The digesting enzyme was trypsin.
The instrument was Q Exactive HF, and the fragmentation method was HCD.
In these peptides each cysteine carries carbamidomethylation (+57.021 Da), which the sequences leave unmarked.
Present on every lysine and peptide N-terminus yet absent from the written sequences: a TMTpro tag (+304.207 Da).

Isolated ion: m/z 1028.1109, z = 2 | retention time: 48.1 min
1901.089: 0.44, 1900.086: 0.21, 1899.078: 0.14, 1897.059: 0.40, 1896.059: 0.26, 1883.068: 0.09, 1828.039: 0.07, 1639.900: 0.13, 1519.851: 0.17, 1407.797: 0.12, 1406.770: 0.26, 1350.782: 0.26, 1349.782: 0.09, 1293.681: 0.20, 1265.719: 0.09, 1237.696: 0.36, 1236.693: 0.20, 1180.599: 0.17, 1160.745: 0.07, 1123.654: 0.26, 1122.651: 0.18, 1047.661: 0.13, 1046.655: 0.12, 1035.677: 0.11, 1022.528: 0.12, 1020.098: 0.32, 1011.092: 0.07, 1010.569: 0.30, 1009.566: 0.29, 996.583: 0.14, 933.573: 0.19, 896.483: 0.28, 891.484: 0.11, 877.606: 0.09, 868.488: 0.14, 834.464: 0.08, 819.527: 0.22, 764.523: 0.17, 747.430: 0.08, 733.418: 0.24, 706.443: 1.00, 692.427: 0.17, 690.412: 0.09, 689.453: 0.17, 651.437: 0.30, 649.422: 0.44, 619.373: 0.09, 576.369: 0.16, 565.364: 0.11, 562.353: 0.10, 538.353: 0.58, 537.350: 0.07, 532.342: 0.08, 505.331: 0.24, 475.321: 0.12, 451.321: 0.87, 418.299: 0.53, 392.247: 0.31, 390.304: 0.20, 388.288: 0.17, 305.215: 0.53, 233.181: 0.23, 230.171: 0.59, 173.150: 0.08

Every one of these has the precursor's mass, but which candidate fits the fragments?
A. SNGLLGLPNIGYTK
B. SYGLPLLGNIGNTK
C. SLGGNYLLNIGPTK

C, SLGGNYLLNIGPTK. Matched b and y ions: 3 for A, 2 for B and 16 for C.

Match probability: 99%
Marked peaks: 451.32 is y1; 649.42 is y3; 706.44 is y4; 819.53 is y5; 933.57 is y6; 1046.66 is y7; 392.25 is b1; 505.33 is b2; 562.35 is b3; 619.37 is b4; 733.42 is b5; 896.48 is b6; 1009.57 is b7; 1122.65 is b8; 1236.69 is b9; 1349.78 is b10; 868.49 is a6; 305.22 is whole tag; 1010.57 is b7 13C; 1047.66 is y7 13C